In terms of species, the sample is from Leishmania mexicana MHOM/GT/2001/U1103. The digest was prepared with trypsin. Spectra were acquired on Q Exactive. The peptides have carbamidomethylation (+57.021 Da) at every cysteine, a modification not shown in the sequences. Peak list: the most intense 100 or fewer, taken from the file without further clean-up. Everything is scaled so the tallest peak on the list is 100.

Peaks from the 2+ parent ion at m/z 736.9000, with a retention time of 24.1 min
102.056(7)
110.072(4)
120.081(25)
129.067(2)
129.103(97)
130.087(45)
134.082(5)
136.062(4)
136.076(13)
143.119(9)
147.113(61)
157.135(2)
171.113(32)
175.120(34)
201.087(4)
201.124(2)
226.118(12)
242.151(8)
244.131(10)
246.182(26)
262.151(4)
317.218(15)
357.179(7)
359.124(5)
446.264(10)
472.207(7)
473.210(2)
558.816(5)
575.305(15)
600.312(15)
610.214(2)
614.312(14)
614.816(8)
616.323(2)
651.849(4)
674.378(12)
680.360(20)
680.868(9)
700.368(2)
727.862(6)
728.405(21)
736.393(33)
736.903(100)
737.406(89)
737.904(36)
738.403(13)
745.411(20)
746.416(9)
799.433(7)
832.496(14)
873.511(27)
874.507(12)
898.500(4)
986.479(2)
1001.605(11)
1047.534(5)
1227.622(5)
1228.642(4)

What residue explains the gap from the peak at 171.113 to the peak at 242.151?
The peaks are 71.038 apart, matching alanine (A) with residue mass 71.037.

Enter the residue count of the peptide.
Length: 14 residues.

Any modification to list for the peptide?
No, none to report.

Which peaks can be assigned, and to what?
{"147.113": "y1 +K", "246.182": "y2 +V", "317.218": "y3 +A", "446.264": "y4 +E", "575.305": "y5 +E", "674.378": "y6 +V", "745.411": "y7 +A", "873.511": "y8 +K", "1001.605": "y9 +K", "558.816": "y10^2 +D", "616.323": "y11^2 +D", "651.849": "y12^2 +A", "680.360": "y13^2 +G", "171.113": "b2 +LG", "242.151": "b3 +A", "357.179": "b4 +D", "472.207": "b5 +D", "728.405": "b7 +KK", "799.433": "b8 +A", "898.500": "b9 +V", "1227.622": "b12 +EEA", "614.312": "b12^2", "129.103": "y1-18", "130.087": "y1-17", "143.119": "a2", "736.903": "p^2", "129.067": "GA internal", "201.087": "EA internal", "244.131": "DK internal", "102.056": "imm. E", "473.210": "b5 M+1", "614.816": "b12^2 M+1", "680.868": "y13^2 M+1", "737.406": "p^2 M+1", "737.904": "p^2 M+2", "738.403": "p^2 M+3", "746.416": "y7 M+1", "874.507": "y8 M+1"}

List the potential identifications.
LGADDKKAVEEAVK (confidence 99%)

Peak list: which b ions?
b2, b3, b4, b5, b7, b8, b9 and b12.

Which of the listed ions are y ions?
y1, y2, y3, y4, y5, y6, y7, y8, y9, y10, y11, y12 and y13.

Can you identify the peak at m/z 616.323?
The ion y11^2 gives the peak at m/z 616.323; it corresponds to the last 11 residues (DDKKAVEEAVK), charge 2+.